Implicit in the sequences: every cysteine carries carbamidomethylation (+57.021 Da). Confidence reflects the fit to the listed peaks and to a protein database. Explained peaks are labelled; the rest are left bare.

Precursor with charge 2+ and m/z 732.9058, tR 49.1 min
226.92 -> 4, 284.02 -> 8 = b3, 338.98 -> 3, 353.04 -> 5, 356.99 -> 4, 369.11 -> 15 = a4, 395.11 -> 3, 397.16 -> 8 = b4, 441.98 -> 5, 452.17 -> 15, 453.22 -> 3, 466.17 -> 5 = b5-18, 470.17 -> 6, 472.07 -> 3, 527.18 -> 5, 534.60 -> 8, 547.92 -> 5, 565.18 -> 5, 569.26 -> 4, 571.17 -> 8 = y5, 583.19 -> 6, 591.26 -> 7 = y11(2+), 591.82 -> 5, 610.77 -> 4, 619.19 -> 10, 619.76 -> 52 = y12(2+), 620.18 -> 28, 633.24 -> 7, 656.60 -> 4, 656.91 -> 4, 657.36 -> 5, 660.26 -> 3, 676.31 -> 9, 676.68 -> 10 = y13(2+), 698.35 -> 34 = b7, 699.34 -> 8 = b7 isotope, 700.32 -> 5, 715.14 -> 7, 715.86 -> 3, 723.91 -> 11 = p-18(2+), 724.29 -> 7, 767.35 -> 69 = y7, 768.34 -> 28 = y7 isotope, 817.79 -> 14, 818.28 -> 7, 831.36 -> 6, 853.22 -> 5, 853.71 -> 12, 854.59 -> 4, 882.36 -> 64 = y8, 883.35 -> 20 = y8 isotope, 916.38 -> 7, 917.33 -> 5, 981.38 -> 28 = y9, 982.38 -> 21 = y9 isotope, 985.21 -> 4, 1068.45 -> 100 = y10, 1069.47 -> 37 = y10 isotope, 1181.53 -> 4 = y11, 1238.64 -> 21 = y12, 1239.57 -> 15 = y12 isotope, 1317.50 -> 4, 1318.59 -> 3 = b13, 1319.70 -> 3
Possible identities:
  IIGISVDPVESHAK (confident, 99%)
Modifications: none
Chemical formula: C65H109N17O21
Matched intensity: 69%
Cleavages seen: 9 of 13
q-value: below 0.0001
Observed mass: 1463.797 Da

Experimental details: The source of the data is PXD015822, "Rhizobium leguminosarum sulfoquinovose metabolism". The sample was obtained from Rhizobium cf. leguminosarum. Sample conditions: material: whole cell lysate; treatment: sulfoquinovose. enzyme=trypsin. Spectra were recorded on LTQ Orbitrap Elite using CID fragmentation. Low-resolution MS/MS; allow 0.5 m/z on fragment masses.